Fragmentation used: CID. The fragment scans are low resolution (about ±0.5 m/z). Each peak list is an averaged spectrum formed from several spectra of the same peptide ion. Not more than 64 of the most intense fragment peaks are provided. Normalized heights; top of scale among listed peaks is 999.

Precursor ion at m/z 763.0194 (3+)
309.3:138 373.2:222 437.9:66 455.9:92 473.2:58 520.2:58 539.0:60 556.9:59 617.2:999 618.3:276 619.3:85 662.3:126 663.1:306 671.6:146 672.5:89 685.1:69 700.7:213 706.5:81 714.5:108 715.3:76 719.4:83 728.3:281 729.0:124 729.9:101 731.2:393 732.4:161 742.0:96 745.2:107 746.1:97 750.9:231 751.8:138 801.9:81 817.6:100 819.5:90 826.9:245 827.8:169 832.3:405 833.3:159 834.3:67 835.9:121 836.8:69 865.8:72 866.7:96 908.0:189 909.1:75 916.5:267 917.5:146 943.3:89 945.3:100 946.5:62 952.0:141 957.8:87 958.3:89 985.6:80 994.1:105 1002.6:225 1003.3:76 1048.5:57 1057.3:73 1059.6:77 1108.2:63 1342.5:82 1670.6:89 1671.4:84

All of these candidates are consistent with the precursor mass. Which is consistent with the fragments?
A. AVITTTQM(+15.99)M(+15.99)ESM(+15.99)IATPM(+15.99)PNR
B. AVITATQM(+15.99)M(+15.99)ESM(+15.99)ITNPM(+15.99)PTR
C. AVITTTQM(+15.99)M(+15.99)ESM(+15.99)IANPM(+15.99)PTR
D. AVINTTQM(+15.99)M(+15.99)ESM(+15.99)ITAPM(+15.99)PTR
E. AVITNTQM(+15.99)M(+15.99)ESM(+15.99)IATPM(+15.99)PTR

Answer: B

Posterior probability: 0.99
Assignments:
y5(2+)	309.3
y3	373.2
y8(2+)	473.2
y4	520.2
y5	617.2
y5 13C	618.3
b12-H2O(2+)	663.1
b12(2+)	671.6
b13-H2O(2+) or y12-H2O(2+)	719.4
y12(2+) or b13(2+)	728.3
y6	731.2
y13(2+)	801.9
b15-H2O(2+)	826.9
y7 or b8	832.3
b15(2+)	835.9
y14(2+)	865.8
y15(2+)	916.5
y16-NH3(2+) or y16-H2O(2+)	943.3
y8	945.3
y16(2+)	952.0
b17(2+)	958.3
y17(2+)	1002.6
b12	1342.5
b15	1670.6
b15 13C	1671.4